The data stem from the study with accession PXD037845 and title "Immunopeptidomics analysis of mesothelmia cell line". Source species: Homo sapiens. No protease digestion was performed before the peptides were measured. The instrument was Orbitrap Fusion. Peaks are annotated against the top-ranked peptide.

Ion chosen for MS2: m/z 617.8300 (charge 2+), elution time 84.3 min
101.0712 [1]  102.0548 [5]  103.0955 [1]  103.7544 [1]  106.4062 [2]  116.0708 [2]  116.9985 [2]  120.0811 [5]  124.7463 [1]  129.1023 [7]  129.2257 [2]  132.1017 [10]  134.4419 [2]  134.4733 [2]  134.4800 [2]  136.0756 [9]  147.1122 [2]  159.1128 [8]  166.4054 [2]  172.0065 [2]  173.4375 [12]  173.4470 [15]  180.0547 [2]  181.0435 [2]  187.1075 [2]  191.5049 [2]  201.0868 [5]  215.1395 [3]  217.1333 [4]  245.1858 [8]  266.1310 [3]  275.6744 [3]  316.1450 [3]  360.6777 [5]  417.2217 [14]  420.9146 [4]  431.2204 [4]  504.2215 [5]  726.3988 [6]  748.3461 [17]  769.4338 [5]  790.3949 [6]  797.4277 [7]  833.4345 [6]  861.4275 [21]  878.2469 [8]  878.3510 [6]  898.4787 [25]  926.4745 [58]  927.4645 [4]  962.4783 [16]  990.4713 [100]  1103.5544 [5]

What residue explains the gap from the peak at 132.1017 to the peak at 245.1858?
Gap of 113.0841 observed, consistent with residue mass 113.0841 for leucine or isoleucine (L/I).

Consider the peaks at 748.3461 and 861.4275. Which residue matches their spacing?
The step is 113.0814; leucine or isoleucine (L/I) has residue mass 113.0841 and matches it.

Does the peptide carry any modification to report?
Yes, oxidation on M3.

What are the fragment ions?
132.10: y1 +I, 245.19: y2 +I, 201.09: b2 +AE, 504.22: b4 +M[Oxidation]R, 748.35: b6 +PF, 861.43: b7 +I, 431.22: b7++, 990.47: b8 +E, 1103.55: b9 +I, 797.43: b7-CH4SO, 926.47: b8-CH4SO, 833.43: a7, 962.48: a8, 102.05: imm(E), 120.08: imm(F)

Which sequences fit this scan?
AEM[Oxidation]RPFIEII
Confidence in the match: confident

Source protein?
Methionine synthase (MTR, Q99707), residues 265 to 274.